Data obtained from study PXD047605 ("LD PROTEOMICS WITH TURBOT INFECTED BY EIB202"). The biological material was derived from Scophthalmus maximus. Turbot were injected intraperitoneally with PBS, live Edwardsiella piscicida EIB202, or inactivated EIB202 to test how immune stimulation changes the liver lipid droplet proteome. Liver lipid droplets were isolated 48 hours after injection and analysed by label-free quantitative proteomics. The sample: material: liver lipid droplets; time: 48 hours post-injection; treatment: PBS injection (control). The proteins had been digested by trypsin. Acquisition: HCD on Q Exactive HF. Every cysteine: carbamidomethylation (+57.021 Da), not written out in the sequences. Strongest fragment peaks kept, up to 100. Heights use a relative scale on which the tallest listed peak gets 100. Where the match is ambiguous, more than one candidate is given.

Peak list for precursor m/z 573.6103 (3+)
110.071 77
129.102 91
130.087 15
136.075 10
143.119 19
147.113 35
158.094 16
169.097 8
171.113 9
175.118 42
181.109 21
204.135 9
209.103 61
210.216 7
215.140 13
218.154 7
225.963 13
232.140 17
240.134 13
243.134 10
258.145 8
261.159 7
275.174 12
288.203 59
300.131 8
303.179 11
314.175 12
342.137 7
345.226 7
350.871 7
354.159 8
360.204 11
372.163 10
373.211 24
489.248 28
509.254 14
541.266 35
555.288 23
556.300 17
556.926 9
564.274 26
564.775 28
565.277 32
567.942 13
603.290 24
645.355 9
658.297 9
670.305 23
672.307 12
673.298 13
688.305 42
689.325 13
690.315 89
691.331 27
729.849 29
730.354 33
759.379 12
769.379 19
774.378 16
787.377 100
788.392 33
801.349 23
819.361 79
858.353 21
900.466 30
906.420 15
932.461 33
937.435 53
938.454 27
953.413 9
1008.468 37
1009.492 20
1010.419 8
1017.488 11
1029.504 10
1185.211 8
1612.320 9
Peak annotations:
175.118  y1 +R
232.140  y2 +G
360.204  y3 +Q
489.248  y4 +E
603.290  y5 +N
690.315  y6 +S
819.361  y7 +E
932.461  y8 +L
688.305  b6
787.377  b7 +V
900.466  b8 +L
1029.504  b9 +E
158.094  y1-NH3
672.307  y6-H2O
673.298  y6-NH3
801.349  y7-H2O
670.305  b6-H2O
769.379  b7-H2O
759.379  a7
567.942  prec-NH3³⁺
Rank 1: KPCQSSVLESNEQGR (0.99)
Formula: C68H115N23O27S | Calculated monoisotopic mass: 1717.8053 Da | Precursor error: +2.2 ppm | Matched intensity: 35% | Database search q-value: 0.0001 | Measured neutral mass: 1717.809 Da | Order not fixed by the main ion series: K1-S6